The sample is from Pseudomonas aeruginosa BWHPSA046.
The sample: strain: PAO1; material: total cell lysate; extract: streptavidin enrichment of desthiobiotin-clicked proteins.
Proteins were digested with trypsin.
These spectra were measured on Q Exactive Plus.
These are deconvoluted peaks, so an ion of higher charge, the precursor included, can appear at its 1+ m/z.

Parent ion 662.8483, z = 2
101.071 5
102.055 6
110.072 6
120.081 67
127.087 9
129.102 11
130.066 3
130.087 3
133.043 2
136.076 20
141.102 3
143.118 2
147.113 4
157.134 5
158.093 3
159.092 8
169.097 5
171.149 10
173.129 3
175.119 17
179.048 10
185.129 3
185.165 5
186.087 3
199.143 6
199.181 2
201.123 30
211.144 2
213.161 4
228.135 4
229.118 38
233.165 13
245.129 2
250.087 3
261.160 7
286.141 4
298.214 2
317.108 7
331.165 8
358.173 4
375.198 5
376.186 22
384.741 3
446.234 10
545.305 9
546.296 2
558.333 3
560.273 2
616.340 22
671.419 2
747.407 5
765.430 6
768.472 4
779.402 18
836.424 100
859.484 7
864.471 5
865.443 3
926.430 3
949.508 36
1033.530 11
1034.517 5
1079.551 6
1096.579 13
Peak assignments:
m/z 102.055: imm E
m/z 120.081: imm F
m/z 136.076: imm Y
m/z 158.093: y1-NH3
m/z 175.119: y1
m/z 201.123: a2
m/z 229.118: b2
m/z 233.165: int LF-CO
m/z 261.160: int LF
m/z 358.173: b3-H2O
m/z 375.198: y3
m/z 376.186: b3
m/z 446.234: y4
m/z 545.305: y5
m/z 546.296: b5
m/z 616.340: y6
m/z 779.402: y7
m/z 836.424: y8
m/z 949.508: y9
m/z 1079.551: y10-NH3
m/z 1096.579: y10
Candidate: DLFLGYAVAAER (near certain)
Modified residues: none
Chemical formula: C61H93N15O18
Share of listed intensity explained: 69%
Backbone bonds with an ion: 9 of 11
From protein: Probable D-serine dehydratase (dsdA, Q9HYN9)
Organism: Pseudomonas aeruginosa
Order not fixed by the main ion series: D1-L2, A10-E11